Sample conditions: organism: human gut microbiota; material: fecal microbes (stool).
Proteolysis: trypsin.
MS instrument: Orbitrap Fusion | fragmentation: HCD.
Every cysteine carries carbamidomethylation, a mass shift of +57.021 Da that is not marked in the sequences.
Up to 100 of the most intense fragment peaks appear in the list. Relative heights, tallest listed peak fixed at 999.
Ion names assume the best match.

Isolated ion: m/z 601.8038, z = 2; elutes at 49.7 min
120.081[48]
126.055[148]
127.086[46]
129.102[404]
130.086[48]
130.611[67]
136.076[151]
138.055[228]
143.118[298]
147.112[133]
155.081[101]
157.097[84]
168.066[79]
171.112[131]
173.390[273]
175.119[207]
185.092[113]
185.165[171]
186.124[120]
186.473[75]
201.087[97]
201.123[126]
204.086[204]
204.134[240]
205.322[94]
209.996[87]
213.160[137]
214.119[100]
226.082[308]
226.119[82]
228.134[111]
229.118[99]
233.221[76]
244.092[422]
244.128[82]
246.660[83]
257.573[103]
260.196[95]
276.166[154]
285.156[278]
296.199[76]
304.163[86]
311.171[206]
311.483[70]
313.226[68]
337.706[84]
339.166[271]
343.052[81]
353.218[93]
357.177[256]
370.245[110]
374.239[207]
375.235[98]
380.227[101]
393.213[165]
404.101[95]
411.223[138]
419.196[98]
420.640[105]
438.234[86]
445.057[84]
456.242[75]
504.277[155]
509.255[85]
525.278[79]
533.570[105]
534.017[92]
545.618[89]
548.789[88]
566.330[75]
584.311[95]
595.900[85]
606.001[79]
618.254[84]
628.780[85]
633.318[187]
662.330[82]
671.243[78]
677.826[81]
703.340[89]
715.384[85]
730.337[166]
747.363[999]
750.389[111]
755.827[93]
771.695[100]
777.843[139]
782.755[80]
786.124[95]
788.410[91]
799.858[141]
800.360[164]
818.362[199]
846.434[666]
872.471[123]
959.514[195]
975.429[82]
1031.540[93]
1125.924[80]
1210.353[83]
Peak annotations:
747.363 → y_6
846.434 → y_7
244.092 → b_2
226.082 → b_2-18
339.166 → b_3-18
357.177 → b_3
175.119 → y_1
959.514 → y_8
633.318 → y_5
730.337 → y_6-17
504.277 → y_4
276.166 → y_2
375.235 → y_3
438.234 → b_4-18
456.242 → b_4
Putative peptide: ENLVNEEVTR
P(correct): 99%
Mods: none
Formula: C49H83N15O20
Monoisotopic mass: 1201.5939 Da
Share of listed intensity explained: 30%
Precursor neutral mass: 1201.593 Da